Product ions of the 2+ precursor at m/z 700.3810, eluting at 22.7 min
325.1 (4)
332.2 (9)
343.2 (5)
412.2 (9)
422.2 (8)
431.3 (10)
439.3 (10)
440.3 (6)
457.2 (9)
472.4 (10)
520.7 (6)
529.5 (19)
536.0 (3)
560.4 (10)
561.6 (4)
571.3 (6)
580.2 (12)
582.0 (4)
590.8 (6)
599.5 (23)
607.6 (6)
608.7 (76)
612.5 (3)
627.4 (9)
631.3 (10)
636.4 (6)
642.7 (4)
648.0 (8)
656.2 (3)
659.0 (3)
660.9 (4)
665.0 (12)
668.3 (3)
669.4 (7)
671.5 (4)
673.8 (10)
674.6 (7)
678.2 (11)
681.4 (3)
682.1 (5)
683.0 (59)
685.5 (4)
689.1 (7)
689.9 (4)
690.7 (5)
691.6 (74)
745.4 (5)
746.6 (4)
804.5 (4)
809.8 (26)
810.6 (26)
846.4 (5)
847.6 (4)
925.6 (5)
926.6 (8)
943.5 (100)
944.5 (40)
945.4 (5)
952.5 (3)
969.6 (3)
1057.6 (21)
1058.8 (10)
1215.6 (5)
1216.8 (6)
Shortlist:
1) ALGTNPTNAEVK(+57.02)K | 85%
2) something unlisted | 15%
PTMs: carbamidomethylation on K12
Monoisotopic mass: 1398.7467 Da
Precursor mass error: +0.5 ppm
Backbone bonds with an ion: 11 of 12
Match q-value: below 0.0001
Source protein: Myosin light chain 1/3, skeletal muscle isoform (Myl1, P05977)
Peaks accounted for:
325.1 (4) <b4-H2O>
332.2 (9) <y2>
343.2 (5) <b4>
412.2 (9) <unknown>
422.2 (8) <unknown>
431.3 (10) <y3>
439.3 (10) <b5-H2O>
440.3 (6) <unknown>
457.2 (9) <b5>
472.4 (10) <y8++>
520.7 (6) <unknown>
529.5 (19) <y9++>
536.0 (3) <unknown>
560.4 (10) <y4>
561.6 (4) <y4 isotope>
571.3 (6) <unknown>
580.2 (12) <y10++>
582.0 (4) <unknown>
590.8 (6) <unknown>
599.5 (23) <y11-H2O++>
607.6 (6) <unknown>
608.7 (76) <y11++>
612.5 (3) <unknown>
627.4 (9) <b12++ or a7>
631.3 (10) <y5>
636.4 (6) <unknown>
642.7 (4) <unknown>
648.0 (8) <unknown>
656.2 (3) <unknown>
659.0 (3) <unknown>
660.9 (4) <unknown>
665.0 (12) <y12++>
668.3 (3) <unknown>
669.4 (7) <unknown>
671.5 (4) <unknown>
673.8 (10) <unknown>
674.6 (7) <unknown>
678.2 (11) <unknown>
681.4 (3) <unknown>
682.1 (5) <unknown>
683.0 (59) <unknown>
685.5 (4) <unknown>
689.1 (7) <unknown>
689.9 (4) <unknown>
690.7 (5) <unknown>
691.6 (74) <precursor-H2O++>
745.4 (5) <y6>
746.6 (4) <unknown>
804.5 (4) <unknown>
809.8 (26) <unknown>
810.6 (26) <unknown>
846.4 (5) <y7>
847.6 (4) <y7 isotope>
925.6 (5) <y8-H2O>
926.6 (8) <y8-NH3>
943.5 (100) <y8>
944.5 (40) <y8 isotope>
945.4 (5) <unknown>
952.5 (3) <b10-NH3>
969.6 (3) <unknown>
1057.6 (21) <y9>
1058.8 (10) <y9 isotope>
1215.6 (5) <y11>
1216.8 (6) <unknown>

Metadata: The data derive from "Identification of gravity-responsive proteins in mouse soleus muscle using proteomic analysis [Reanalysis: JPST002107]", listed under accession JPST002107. The sample was prepared from Mus musculus. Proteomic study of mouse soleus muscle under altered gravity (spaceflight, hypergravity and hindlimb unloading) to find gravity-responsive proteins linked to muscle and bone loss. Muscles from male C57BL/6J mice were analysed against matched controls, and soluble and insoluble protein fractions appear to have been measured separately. Recorded for this sample: strain: C57BL/6J; material: soleus muscle; treatment: hypergravity. Protease used: trypsin. What were the spectra measured on? LTQ Orbitrap Elite. Low-resolution MS/MS; allow 0.5 m/z on fragment masses.